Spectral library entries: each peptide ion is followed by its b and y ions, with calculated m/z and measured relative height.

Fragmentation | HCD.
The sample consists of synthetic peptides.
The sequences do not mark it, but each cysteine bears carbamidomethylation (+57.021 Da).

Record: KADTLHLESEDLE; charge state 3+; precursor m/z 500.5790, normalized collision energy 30
m/z:148.06 | y:61 | label:y1
m/z:200.14 | y:1 | label:b2
m/z:261.14 | y:6 | label:y2
m/z:315.17 | y:3 | label:b3
m/z:333.68 | y:2 | label:b6 2+
m/z:390.22 | y:2 | label:b7 2+
m/z:416.21 | y:1 | label:b4
m/z:454.75 | y:11 | label:b8 2+
m/z:498.26 | y:7 | label:b9 2+
m/z:529.30 | y:3 | label:b5
m/z:562.78 | y:11 | label:b10 2+
m/z:620.30 | y:100 | label:b11 2+
m/z:666.36 | y:6 | label:b6
m/z:676.84 | y:9 | label:b12 2+
m/z:779.44 | y:5 | label:b7
m/z:908.48 | y:3 | label:b8
m/z:1239.59 | y:6 | label:b11

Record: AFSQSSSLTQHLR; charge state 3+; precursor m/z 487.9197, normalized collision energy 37
m/z:175.12 | y:46 | label:y1
m/z:219.11 | y:35 | label:b2
m/z:288.20 | y:30 | label:y2
m/z:327.69 | y:9 | label:y5 2+
m/z:384.23 | y:7 | label:y6 2+
m/z:425.26 | y:59 | label:y3
m/z:427.75 | y:9 | label:y7 2+
m/z:471.26 | y:7 | label:y8 2+
m/z:514.78 | y:9 | label:y9 2+
m/z:553.32 | y:43 | label:y4
m/z:654.37 | y:94 | label:y5
m/z:767.45 | y:49 | label:y6
m/z:854.48 | y:54 | label:y7
m/z:941.52 | y:52 | label:y8
m/z:1028.55 | y:100 | label:y9

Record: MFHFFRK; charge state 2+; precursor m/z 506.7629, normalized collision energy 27
m/z:147.11 | y:1 | label:y1
m/z:279.12 | y:5 | label:b2
m/z:299.18 | y:1 | label:y4 2+
m/z:303.21 | y:2 | label:y2
m/z:367.71 | y:100 | label:y5 2+
m/z:416.18 | y:20 | label:b3
m/z:433.71 | y:5 | label:b6 2+
m/z:441.24 | y:24 | label:y6 2+
m/z:450.28 | y:11 | label:y3
m/z:563.24 | y:2 | label:b4
m/z:597.35 | y:34 | label:y4
m/z:710.31 | y:1 | label:b5
m/z:734.41 | y:24 | label:y5
m/z:866.41 | y:1 | label:b6
m/z:881.48 | y:6 | label:y6

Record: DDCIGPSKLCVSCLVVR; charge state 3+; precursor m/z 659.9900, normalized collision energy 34
m/z:175.12 | y:36 | label:y1
m/z:231.06 | y:16 | label:b2
m/z:274.19 | y:8 | label:y2
m/z:323.69 | y:2 | label:y5 2+
m/z:373.26 | y:11 | label:y3
m/z:391.09 | y:65 | label:b3
m/z:486.34 | y:10 | label:y4
m/z:504.18 | y:2 | label:b4
m/z:561.20 | y:2 | label:b5
m/z:617.34 | y:20 | label:y10 2+
m/z:646.37 | y:16 | label:y5
m/z:660.86 | y:13 | label:y11 2+
m/z:709.39 | y:35 | label:y12 2+
m/z:733.40 | y:49 | label:y6
m/z:737.90 | y:100 | label:y13 2+
m/z:794.44 | y:23 | label:y14 2+
m/z:832.47 | y:24 | label:y7
m/z:874.45 | y:6 | label:y15 2+
m/z:992.50 | y:46 | label:y8
m/z:1105.59 | y:28 | label:y9
m/z:1233.68 | y:2 | label:y10
m/z:1320.71 | y:4 | label:y11

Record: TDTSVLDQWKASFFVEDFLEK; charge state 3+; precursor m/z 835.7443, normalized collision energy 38
m/z:147.11 | y:20 | label:y1
m/z:217.08 | y:100 | label:b2
m/z:276.16 | y:28 | label:y2
m/z:318.13 | y:15 | label:b3
m/z:389.24 | y:21 | label:y3
m/z:405.16 | y:4 | label:b4
m/z:504.23 | y:5 | label:b5
m/z:536.31 | y:26 | label:y4
m/z:651.33 | y:21 | label:y5
m/z:730.38 | y:4 | label:y12 2+
m/z:780.38 | y:29 | label:y6
m/z:879.45 | y:19 | label:y7
m/z:1026.51 | y:18 | label:y8
m/z:1173.58 | y:8 | label:y9
m/z:1174.57 | y:7 | label:b10
m/z:1260.61 | y:16 | label:y10
m/z:1331.65 | y:20 | label:y11
m/z:1332.64 | y:16 | label:b12
m/z:1459.75 | y:8 | label:y12

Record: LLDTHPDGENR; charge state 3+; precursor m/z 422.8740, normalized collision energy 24
m/z:175.12 | y:2 | label:y1
m/z:227.18 | y:8 | label:b2
m/z:289.16 | y:3 | label:y2
m/z:344.16 | y:7 | label:y6 2+
m/z:412.69 | y:7 | label:y7 2+
m/z:418.20 | y:3 | label:y3
m/z:443.25 | y:1 | label:b4
m/z:463.21 | y:12 | label:y8 2+
m/z:520.72 | y:100 | label:y9 2+
m/z:577.27 | y:63 | label:y10 2+
m/z:590.25 | y:1 | label:y5
m/z:687.31 | y:19 | label:y6